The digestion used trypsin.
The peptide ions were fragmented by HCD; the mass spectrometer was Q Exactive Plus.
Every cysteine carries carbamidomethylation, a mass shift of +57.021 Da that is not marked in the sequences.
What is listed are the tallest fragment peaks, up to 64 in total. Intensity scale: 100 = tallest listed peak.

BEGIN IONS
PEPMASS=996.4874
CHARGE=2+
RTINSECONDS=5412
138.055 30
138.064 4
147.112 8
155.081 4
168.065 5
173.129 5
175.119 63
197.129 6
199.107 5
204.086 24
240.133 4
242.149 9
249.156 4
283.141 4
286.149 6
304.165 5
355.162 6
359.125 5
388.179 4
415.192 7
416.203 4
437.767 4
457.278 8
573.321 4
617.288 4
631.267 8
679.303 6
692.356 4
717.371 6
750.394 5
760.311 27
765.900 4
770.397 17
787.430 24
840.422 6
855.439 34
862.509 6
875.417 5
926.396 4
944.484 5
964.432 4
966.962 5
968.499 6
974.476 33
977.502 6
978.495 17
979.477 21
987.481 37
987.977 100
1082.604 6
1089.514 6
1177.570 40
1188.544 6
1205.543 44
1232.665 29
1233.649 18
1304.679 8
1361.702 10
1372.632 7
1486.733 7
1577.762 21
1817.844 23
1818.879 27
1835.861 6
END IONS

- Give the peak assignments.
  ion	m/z
y1	175.119
y2	304.165
y7	787.430
y11	1232.665
y12	1361.702
y14	1577.762
y16	1835.861
b2	286.149
b3	415.192
b5	631.267
b6	760.311
b10	1205.543
b16	1817.844
y3-17	388.179
y7-17	770.397
prec-18^2+	987.481
prec-17^2+	987.977
int QI	242.149

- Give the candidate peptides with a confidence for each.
  REESEEGFQIPATITER (0.99)

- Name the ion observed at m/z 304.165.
  That peak, m/z 304.165, is y2: the last 2 residues (ER), charge 1+.

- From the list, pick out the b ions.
  b2, b3, b5, b6, b10 and b16.

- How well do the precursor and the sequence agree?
  Using the theoretical m/z of 996.4871, one obtains an error of +0.3 ppm.